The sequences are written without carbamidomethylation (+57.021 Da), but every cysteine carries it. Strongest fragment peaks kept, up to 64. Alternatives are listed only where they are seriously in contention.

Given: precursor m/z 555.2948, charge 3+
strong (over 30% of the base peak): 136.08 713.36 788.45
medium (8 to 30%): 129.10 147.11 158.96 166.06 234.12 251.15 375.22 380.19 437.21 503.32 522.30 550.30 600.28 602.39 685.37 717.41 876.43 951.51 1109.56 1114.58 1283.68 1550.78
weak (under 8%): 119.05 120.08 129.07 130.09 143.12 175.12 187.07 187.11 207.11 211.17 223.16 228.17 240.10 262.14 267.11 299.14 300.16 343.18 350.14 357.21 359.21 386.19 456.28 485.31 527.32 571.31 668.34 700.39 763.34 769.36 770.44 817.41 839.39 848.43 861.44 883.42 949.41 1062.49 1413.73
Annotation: y1 = 147.11 | y2 = 262.14 | y3 = 375.22 | y4 = 503.32 | y5 = 602.39 | y6 = 717.41 | y6++ = 359.21 | y7 = 788.45 | y8 = 951.51 | y9 = 1114.58 | y12 = 1413.73 | y13 = 1550.78 | b2 = 251.15 | b3 = 380.19 | b4 = 437.21 | b5 = 550.30 | b6 = 713.36 | b7 = 876.43 | b9 = 1062.49 | y1-H2O = 129.10 | y1-NH3 = 130.09 | y3-H2O = 357.21 | y4-H2O = 485.31 | y6-NH3 = 700.39 | y7-H2O = 770.44 | a2 = 223.16 | a5 = 522.30 | a6 = 685.37 | a7 = 848.43 | internal EG = 187.07 | internal VK = 228.17 | internal HE = 267.11 | internal EGI = 300.16 | internal YAD = 350.14 | internal DVKL = 456.28 | Y immonium = 136.08
What it could be:
  LHEGIYYADVKLDK (prob. 99%)
Monoisotopic mass: 1662.8617 Da
Matched intensity: 80%
Observed mass: 1662.863 Da

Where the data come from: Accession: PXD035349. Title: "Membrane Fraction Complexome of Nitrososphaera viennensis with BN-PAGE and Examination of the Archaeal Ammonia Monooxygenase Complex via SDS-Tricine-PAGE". The sample analysed here came from Nitrososphaera viennensis EN76. Sample details: strain: EN76; material: membrane fraction; medium: freshwater medium with ammonium chloride and pyruvate; setting: continuous bioreactor culture; extract: n-dodecyl-beta-D-maltoside solubilised membrane proteins, gel bands. Protein digestion was performed with trypsin. The experiment used Q Exactive HF as its mass spectrometer. Peaks come from MaxQuant's processed lists, in which most multiply charged fragments are given as 1+.